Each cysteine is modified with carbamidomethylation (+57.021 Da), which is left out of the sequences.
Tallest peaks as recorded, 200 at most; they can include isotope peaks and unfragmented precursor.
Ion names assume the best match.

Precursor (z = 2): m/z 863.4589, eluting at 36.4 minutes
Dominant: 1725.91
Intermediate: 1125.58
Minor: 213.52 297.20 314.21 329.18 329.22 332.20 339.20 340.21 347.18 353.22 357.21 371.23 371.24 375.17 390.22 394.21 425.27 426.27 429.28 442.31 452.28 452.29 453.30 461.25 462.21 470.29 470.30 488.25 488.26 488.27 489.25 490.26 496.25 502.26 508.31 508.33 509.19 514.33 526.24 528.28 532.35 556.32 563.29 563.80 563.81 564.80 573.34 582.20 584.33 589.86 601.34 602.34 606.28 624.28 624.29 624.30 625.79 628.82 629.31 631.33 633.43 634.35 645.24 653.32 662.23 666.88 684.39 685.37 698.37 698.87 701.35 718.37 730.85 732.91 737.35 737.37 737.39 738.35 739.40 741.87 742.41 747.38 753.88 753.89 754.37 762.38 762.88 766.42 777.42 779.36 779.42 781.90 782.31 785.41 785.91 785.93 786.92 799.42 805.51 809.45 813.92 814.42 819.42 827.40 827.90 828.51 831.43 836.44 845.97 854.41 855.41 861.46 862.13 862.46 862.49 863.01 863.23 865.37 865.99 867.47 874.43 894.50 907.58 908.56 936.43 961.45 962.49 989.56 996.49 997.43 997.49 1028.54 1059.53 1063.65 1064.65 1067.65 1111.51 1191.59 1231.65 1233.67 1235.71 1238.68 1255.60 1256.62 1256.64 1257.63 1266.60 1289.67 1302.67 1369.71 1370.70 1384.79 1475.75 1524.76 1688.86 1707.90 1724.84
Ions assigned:
int SLI 314.21
a4 329.22
b4-H2O 339.20
b4 357.21
int KIE 371.23
b5-H2O 452.29
b5 470.30
y10^2 563.29
y10^2 isotope 563.80
a6 573.34
b6 601.34
y6-H2O 606.28
y6 624.28
y11^2 628.82
y11^2 isotope 629.31
y12^2 685.37
y7 737.37
b15-NH3^2 781.90
y14^2 785.41
y14^2 isotope 785.91
y15^2 813.92
y15^2 isotope 814.42
b8 861.46
b9 989.56
y9 1028.54
y10 1125.58
b11 1231.65
y11 1256.64
y12 1369.71
b14-NH3 1475.75
prec 1725.91
Rank 1: VGSLIMPYKIESSSSK (fairly confident)
Molecular formula: C76H128N18O25S; Monoisotopic mass: 1724.9019 Da; Precursor error: +0.8 ppm; Intensity explained: 58%; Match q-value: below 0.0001; Neutral mass: 1724.903 Da; Residues the ladder does not order: S3-L4, S12-K16

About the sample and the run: Organism: Chryseobacterium nematophagum. Recorded for this sample: material: culture supernatant (secreted proteins); genotype: wild type; time: overnight culture; extract: TCA precipitation. Digestion enzyme: trypsin. Source instrument: timsTOF HT.